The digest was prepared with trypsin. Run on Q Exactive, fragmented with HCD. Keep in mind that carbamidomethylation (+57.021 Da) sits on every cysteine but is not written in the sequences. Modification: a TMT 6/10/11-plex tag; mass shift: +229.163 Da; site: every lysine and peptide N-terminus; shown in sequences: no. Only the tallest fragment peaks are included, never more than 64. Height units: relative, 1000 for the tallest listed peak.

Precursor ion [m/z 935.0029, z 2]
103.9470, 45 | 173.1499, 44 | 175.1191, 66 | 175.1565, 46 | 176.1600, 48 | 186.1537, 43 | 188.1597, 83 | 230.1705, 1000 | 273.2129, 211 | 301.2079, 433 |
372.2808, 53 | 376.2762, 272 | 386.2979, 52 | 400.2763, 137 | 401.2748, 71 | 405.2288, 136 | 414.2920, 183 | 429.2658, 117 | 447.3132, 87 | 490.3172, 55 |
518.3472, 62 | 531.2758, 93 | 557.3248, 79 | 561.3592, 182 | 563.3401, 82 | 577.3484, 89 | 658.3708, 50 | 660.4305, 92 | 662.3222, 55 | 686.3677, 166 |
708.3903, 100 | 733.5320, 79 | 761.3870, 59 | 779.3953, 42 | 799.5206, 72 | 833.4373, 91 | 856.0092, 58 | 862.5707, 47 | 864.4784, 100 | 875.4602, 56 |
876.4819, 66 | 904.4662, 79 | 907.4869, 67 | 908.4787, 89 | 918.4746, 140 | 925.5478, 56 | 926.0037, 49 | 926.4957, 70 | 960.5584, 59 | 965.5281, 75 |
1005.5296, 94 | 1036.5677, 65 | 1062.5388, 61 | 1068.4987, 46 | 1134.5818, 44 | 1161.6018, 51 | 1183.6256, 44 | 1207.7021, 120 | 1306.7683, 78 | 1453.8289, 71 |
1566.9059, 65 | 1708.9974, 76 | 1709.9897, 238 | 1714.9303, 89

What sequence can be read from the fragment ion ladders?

With m/z 935.0029 and charge 2+, the precursor has a neutral mass of 1867.991 Da.

y series, C-terminal residue first, counted from water plus a proton (19.018):
y1 376.2762: +357.2584 = K(+229.16)
y2 490.3172: +114.0410 = N
y3 577.3484: +87.0312 = S
y4 708.3903: +131.0419 = M
y(n) 864.4784: +156.0881 = a gap that could be R, or G + V
y(n) 965.5281: +101.0497 = T
y(n) 1036.5677: +71.0396 = A
y(n) 1183.6256: +147.0579 = F
Last y ion to MH+: 685.37 = an unassigned stretch

The b series goes from the N-terminus, and its starting value is a proton (1.007):
b1 301.2079: +300.2006 = A with the terminal +229.16
b2 429.2658: +128.0579 = Q
b3 557.3248: +128.0590 = Q
b4 686.3677: +129.0429 = E
b5 833.4373: +147.0696 = F
b6 904.4662: +71.0289 = A
b7 1005.5296: +101.0634 = T
b8 1062.5388: +57.0092 = G
b9 1161.6018: +99.0630 = V

We match the spectrum to AQQEFATGVMSNK, calculated mass 1867.987 Da.

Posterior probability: 99%
Ion assignments:
intact tag: 230.17
b1: 301.21
y1: 376.28
a1: 273.21
b4: 686.37
b2: 429.27
y6: 864.48
y4: 708.39
b7: 1005.53
b5: 833.44
y3: 577.35
b3: 557.32
b6: 904.47
y7: 965.53
a2: 401.27
p-NH3++: 926.50
a6: 876.48
y8: 1036.57
b8: 1062.54
y2: 490.32
b9: 1161.60
a4: 658.37
p-H2O++: 926.00
y9: 1183.63